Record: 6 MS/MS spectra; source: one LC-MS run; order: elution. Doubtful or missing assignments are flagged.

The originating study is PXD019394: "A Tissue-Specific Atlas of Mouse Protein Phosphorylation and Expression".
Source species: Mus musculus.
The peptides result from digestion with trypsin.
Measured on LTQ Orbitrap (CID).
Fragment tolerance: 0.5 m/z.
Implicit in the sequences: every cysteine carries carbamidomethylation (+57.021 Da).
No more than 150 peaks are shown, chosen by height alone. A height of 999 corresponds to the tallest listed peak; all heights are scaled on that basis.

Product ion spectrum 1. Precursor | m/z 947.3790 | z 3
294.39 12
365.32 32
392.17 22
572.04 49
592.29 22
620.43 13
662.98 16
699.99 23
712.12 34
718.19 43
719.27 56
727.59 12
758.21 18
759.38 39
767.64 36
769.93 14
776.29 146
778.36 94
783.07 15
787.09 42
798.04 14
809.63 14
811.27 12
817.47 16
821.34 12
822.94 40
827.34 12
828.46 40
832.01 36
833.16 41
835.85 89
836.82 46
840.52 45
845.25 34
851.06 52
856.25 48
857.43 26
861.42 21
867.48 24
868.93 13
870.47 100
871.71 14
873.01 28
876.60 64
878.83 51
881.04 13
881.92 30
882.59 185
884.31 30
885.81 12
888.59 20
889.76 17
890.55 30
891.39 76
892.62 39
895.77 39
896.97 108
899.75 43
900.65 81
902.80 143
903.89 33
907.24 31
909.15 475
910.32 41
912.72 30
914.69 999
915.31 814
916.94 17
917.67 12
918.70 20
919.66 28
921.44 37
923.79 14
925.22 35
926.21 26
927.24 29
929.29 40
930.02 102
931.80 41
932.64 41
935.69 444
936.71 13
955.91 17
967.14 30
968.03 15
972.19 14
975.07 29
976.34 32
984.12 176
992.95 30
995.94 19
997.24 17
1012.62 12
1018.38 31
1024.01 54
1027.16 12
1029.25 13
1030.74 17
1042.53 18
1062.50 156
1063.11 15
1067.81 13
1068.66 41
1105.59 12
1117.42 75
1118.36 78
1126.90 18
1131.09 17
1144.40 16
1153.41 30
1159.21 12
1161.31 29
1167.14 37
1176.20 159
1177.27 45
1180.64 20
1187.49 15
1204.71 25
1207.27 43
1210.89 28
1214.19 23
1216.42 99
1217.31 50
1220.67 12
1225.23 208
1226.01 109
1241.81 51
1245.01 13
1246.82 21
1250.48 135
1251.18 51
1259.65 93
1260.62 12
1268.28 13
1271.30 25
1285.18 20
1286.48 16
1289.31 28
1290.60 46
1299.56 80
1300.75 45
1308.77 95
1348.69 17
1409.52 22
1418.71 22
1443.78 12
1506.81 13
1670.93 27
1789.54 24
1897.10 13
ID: SHS[Phospho]PTQNQSLEEHDQVS[Phospho]PSTCSPK
Confidence: tentative, 50%
Close rivals: SHS[Phospho]PTQNQSLEEHDQVSPSTCS[Phospho]PK (speculative, 15%); SHS[Phospho]PTQNQSLEEHDQVSPS[Phospho]TCSPK (speculative, 10%); SHSPTQNQS[Phospho]LEEHDQVS[Phospho]PSTCSPK (speculative, 5%)
The fragments leave the site open.
Measured neutral mass: 2839.115 Da
Fragment matches under the best match: y5 at 592.29, y21²⁺ at 1225.23, y22²⁺ at 1308.77, b3 at 392.17, b6 at 718.19, b12 at 1418.71, b13²⁺ at 778.36, b14²⁺ at 835.85, y7-NH3 at 759.38, y8-H3PO4 at 845.25, y10-NH3 at 1153.41, y22-H3PO4²⁺ at 1259.65, b14-H3PO4²⁺ at 787.09, b15-H3PO4²⁺ at 851.06, b16-H3PO4²⁺ at 900.65, b17-H3PO4²⁺ at 984.12, b22-H3PO4²⁺ at 1250.48, y7 or y13²⁺ at 776.29, y21-H2O²⁺ or y21-NH3²⁺ at 1216.42, parent-H3PO4³⁺ at 914.69

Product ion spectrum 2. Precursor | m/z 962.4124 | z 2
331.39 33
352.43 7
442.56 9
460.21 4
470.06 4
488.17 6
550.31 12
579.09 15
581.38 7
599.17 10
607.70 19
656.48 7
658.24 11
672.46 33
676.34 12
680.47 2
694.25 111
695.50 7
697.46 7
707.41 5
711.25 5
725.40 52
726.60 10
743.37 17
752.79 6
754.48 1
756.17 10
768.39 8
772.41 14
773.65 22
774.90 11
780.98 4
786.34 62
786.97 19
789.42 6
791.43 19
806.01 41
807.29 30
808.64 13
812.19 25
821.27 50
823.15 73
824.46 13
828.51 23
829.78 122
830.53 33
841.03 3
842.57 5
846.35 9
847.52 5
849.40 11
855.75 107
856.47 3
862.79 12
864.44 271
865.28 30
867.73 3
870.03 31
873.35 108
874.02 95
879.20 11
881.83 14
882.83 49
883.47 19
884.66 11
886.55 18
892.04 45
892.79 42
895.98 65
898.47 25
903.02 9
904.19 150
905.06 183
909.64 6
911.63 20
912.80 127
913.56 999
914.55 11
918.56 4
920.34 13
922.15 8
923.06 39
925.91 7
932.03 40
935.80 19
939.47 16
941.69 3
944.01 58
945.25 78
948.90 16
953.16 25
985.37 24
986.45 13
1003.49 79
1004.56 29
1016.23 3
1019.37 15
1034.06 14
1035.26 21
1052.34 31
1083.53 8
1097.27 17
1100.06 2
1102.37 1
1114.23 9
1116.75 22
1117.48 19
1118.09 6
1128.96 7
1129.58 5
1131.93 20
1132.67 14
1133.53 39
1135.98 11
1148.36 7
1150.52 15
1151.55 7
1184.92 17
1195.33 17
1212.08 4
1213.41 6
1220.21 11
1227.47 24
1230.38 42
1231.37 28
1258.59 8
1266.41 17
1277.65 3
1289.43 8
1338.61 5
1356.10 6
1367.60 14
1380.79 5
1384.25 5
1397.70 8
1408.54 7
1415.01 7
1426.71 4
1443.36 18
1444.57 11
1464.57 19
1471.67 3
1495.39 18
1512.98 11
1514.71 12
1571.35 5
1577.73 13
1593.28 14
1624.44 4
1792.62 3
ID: ANS[Phospho]KSEGS[Phospho]PVLPHEPSK
Confidence: good, 90%
Close rivals: ANSKS[Phospho]EGS[Phospho]PVLPHEPSK (speculative, 5%)
The fragments leave the site open.
Protein's organism: Mus musculus | Measured neutral mass: 1922.810 Da
Fragment matches under the best match: y6 at 694.25, y7 at 807.29, y9 at 1003.49, y11 at 1227.47, y14²⁺ at 786.34, y15²⁺ at 870.03, b11 at 1230.38, y9-H2O at 985.37, b6-H3PO4 at 599.17, b8-H3PO4 at 823.15, b8-NH3 at 904.19, parent-H3PO4²⁺ at 913.56, y9-H2O M+1 at 986.45, y9 M+1 at 1004.56, b11 M+1 at 1231.37

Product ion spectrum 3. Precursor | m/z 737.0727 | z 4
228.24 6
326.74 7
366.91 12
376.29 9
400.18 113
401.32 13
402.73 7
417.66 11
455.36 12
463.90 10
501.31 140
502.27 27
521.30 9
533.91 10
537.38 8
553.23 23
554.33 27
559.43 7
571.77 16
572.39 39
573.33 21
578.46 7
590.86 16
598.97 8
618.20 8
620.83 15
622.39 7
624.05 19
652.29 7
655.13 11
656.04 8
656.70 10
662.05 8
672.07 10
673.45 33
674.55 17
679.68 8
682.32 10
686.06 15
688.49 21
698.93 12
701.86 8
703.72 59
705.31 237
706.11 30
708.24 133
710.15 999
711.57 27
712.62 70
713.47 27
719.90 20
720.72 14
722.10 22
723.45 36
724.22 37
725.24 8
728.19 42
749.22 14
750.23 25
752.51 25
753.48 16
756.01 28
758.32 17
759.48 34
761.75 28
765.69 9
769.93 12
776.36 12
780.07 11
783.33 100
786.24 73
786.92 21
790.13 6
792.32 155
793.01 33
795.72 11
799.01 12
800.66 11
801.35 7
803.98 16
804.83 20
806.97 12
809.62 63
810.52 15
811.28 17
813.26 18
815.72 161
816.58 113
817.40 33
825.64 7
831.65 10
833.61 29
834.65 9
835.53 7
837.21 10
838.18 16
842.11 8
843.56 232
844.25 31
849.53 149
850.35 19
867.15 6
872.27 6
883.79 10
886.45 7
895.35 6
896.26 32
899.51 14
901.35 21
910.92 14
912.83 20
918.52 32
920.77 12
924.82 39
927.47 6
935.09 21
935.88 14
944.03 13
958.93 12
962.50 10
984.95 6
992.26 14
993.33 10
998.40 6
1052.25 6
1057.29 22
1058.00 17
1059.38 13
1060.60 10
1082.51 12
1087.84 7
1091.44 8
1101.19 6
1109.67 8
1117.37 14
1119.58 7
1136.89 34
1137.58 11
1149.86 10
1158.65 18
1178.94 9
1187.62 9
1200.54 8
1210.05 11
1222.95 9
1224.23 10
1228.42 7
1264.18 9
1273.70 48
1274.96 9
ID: VKSGT[Phospho]PPRPGSVT[Phospho]NMQADECTATPQR
Confidence: speculative, 35%
Close rivals: VKSGT[Phospho]PPRPGS[Phospho]VTNMQADECTATPQR (speculative, 20%); VKS[Phospho]GTPPRPGSVT[Phospho]NMQADECTATPQR (speculative, 20%); VKS[Phospho]GTPPRPGS[Phospho]VTNMQADECTATPQR (speculative, 10%)
The fragments leave the site open.
Protein's organism: Mus musculus | Measured neutral mass: 2944.262 Da
Fragment matches under the best match: y3 at 400.18, y4 at 501.31, y5 at 572.39, y6 at 673.45, y7 at 833.61, b5 at 553.23, b17²⁺ at 935.09, b19³⁺ at 705.31, b20²⁺ at 1136.89, b21³⁺ at 792.32, b22³⁺ at 815.72, b23³⁺ at 849.53, y5-H2O at 554.33, b22-H3PO4³⁺ at 783.33, y3 M+1 at 401.32, y4 M+1 at 502.27, y6 M+1 at 674.55, y7 M+1 at 834.65

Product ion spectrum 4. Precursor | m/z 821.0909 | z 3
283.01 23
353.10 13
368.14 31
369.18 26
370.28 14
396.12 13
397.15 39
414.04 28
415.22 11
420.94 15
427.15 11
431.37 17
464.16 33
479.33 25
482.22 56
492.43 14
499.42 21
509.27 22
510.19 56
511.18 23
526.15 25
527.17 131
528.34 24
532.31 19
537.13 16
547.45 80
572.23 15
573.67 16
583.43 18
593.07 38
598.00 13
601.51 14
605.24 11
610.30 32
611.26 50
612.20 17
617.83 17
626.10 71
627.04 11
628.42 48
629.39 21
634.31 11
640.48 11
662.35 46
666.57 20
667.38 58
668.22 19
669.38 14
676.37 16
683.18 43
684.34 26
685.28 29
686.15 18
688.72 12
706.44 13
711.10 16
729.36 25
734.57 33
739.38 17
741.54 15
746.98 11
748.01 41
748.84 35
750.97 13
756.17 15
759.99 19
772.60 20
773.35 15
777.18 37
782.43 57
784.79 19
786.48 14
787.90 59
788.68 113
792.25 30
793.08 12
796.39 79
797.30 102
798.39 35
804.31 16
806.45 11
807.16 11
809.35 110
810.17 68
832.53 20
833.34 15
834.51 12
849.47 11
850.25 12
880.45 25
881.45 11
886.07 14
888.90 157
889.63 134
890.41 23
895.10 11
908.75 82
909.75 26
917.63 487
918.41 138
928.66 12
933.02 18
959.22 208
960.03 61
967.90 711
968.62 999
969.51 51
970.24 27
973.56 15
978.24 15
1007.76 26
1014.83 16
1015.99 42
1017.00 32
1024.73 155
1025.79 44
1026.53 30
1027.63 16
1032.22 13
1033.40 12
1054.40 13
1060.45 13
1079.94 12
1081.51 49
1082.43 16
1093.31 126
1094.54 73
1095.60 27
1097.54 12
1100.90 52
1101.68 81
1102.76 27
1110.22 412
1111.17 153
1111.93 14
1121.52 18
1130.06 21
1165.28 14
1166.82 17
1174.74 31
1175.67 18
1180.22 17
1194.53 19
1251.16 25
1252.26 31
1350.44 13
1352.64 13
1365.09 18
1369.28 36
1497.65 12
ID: QT[Phospho]EASSRQIEASAAAVRPKKPR
Confidence: tentative, 60%
Close rivals: QTEAS[Phospho]SRQIEASAAAVRPKKPR (speculative, 20%); QTEASS[Phospho]RQIEASAAAVRPKKPR (speculative, 15%)
The fragments leave the site open.
Protein's organism: Mus musculus | Measured neutral mass: 2460.251 Da
Fragment matches under the best match: y10 at 1093.31, y10²⁺ at 547.45, y12²⁺ at 626.10, y16²⁺ at 889.63, b8 or b18²⁺ at 967.90, parent-H3PO4³⁺ at 788.68

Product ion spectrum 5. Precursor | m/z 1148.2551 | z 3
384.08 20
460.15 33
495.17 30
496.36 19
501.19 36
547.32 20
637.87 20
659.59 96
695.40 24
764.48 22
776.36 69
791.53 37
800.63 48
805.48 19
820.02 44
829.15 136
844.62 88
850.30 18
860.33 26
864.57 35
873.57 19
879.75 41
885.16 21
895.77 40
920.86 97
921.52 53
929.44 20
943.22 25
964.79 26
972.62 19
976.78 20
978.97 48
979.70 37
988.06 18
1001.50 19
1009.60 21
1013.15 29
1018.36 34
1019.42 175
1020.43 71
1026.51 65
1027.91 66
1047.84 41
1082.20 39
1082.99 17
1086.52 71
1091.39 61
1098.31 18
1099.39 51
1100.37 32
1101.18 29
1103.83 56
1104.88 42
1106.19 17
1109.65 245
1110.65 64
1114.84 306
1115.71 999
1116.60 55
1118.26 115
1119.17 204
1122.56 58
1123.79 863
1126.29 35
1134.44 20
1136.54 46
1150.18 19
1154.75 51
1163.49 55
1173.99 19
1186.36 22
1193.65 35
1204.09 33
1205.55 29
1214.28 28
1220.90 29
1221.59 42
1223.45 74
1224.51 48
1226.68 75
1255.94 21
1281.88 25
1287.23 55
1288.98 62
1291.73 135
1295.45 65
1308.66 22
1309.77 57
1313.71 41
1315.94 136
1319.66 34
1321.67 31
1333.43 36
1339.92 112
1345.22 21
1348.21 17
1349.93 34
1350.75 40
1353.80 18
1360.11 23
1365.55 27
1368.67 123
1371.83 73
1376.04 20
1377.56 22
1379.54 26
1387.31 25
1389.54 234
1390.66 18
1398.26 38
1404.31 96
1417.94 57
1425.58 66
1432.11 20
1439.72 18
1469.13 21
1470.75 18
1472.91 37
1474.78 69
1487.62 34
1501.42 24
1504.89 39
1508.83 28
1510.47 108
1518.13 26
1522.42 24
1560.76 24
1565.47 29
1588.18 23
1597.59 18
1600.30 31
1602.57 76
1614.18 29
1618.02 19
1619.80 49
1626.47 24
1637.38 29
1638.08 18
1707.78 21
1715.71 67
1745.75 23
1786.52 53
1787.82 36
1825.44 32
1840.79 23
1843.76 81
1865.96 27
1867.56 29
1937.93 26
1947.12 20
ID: VGGPLAVLGPSRS[Phospho]SEDLAGPLPSSVPSSTTSSKPK
Confidence: tentative, 40%
Close rivals: VGGPLAVLGPS[Phospho]RSSEDLAGPLPSSVPSSTTSSKPK (speculative, 35%); VGGPLAVLGPSRSS[Phospho]EDLAGPLPSSVPSSTTSSKPK (speculative, 20%)
The fragments leave the site open.
Protein's organism: Mus musculus | Measured neutral mass: 3441.743 Da
Fragment matches under the best match: y10 at 1019.42, y11 at 1118.26, y12 at 1205.55, y14 at 1389.54, y17²⁺ at 829.15, y19 at 1840.79, y19²⁺ at 920.86, y25²⁺ at 1291.73, y26²⁺ at 1339.92, y27²⁺ at 1368.67, y29²⁺ at 1474.78, y30²⁺ at 1510.47, b6 at 495.17, b15 at 1487.62, b16 at 1602.57, b17 at 1715.71, b19 at 1843.76, b23²⁺ at 1119.17, y27-H3PO4²⁺ at 1319.66, b18-H3PO4²⁺ at 844.62, b19-H3PO4 at 1745.75, parent-H3PO4³⁺ at 1115.71, y10 M+1 at 1020.43, y14 M+1 at 1390.66

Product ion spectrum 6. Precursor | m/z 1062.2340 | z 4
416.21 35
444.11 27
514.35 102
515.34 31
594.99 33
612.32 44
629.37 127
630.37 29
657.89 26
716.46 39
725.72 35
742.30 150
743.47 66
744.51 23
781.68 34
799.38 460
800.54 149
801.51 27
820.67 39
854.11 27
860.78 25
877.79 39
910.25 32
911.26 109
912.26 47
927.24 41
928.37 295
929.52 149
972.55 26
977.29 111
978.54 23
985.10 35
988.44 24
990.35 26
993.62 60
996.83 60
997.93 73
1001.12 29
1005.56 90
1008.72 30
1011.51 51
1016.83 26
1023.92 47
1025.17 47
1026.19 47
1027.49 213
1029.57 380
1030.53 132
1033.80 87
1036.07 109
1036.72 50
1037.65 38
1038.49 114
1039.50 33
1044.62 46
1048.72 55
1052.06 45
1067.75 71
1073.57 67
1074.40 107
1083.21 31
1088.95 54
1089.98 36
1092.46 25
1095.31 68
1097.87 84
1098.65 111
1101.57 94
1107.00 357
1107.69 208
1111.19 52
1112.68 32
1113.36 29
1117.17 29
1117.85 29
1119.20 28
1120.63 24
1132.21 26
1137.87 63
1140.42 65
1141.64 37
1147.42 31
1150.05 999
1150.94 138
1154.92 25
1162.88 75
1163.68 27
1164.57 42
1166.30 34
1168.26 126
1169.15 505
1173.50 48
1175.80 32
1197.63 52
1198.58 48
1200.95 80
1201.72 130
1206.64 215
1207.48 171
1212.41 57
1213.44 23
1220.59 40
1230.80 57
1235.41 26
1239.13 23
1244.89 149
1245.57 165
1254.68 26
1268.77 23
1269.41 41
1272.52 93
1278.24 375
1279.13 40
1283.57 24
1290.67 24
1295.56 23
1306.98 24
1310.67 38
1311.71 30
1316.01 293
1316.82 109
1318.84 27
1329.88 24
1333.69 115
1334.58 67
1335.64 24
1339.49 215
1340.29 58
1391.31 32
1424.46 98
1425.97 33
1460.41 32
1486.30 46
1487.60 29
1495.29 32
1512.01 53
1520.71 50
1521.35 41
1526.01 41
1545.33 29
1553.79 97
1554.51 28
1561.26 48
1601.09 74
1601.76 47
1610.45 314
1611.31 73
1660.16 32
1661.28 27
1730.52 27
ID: TEPGTATNHQGLPSMDSEVLEMS[Phospho]PEKSDGIVEGIDVNGPK
Confidence: tentative, 55%
Close rivals: TEPGTATNHQGLPSMDS[Phospho]EVLEMSPEKSDGIVEGIDVNGPK (speculative, 15%); TEPGTATNHQGLPS[Phospho]MDSEVLEMSPEKSDGIVEGIDVNGPK (speculative, 15%); TEPGTATNHQGLPSMDSEVLEMSPEKS[Phospho]DGIVEGIDVNGPK (speculative, 5%)
The fragments leave the site open.
Protein's organism: Mus musculus | Measured neutral mass: 4244.907 Da
Fragment matches under the best match: y6 at 629.37, y7 at 742.30, y8 at 799.38, y9 at 928.37, y10 at 1027.49, y12 at 1197.63, y38³⁺ at 1339.49, b20²⁺ at 1033.80, b21²⁺ at 1097.87, b26²⁺ at 1424.46, b29²⁺ at 1553.79, b29³⁺ at 1036.07, b30²⁺ at 1610.45, b31³⁺ at 1107.00, b32³⁺ at 1150.05, b33³⁺ at 1169.15, b34³⁺ at 1206.64, b35³⁺ at 1244.89, b36³⁺ at 1278.24, b37³⁺ at 1316.01, y21-H3PO4²⁺ at 1098.65, b30-H3PO4²⁺ at 1561.26, y5 or y10²⁺ at 514.35, b19²⁺ or y19-H3PO4²⁺ at 977.29, y6 M+1 at 630.37, y7 M+1 at 743.47, y8 M+1 at 800.54, y9 M+1 at 929.52, y12 M+1 at 1198.58